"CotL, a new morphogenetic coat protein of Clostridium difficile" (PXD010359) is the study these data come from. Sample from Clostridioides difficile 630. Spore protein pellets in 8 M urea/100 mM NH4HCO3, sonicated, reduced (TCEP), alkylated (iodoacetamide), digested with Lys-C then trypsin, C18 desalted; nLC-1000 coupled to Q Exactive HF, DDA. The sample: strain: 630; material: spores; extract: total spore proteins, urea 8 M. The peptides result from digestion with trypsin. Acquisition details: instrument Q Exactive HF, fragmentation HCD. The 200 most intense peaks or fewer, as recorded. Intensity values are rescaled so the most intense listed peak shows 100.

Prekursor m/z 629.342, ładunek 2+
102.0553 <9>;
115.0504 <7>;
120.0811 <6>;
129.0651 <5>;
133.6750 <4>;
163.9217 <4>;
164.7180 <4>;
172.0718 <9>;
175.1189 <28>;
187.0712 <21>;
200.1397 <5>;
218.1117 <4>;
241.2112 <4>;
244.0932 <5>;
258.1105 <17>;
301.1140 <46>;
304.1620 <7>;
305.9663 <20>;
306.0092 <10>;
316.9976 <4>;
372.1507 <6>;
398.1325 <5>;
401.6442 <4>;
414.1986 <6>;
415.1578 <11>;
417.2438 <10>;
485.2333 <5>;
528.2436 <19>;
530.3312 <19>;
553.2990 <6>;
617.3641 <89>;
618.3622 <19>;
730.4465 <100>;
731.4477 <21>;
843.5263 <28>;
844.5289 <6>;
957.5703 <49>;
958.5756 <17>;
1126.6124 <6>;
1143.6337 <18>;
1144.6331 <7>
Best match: [Carbamyl]-AGENLLSLLER
Confidence: 90%
Intensity explained: 84%
Bonds covered: 10 of 10
Residues the ladder does not order: none
Peak identities:
m/z 730.4465: y6
m/z 617.3641: y5
m/z 957.5703: y8
m/z 301.1140: b3
m/z 175.1189: y1
m/z 843.5263: y7
m/z 731.4477: y6 M+1
m/z 187.0712: GE internal
m/z 528.2436: b5
m/z 618.3622: y5 M+1
m/z 530.3312: y4
m/z 1143.6337: y10
m/z 958.5756: y8 M+1
m/z 415.1578: b4
m/z 417.2438: y3
m/z 172.0718: b2
m/z 102.0553: immonium E
m/z 304.1620: y2
m/z 1144.6331: y10 M+1
m/z 115.0504: b1
m/z 414.1986: GENL internal
m/z 1126.6124: y10-NH3
m/z 844.5289: y7 M+1
m/z 398.1325: b4-NH3
m/z 244.0932: EN internal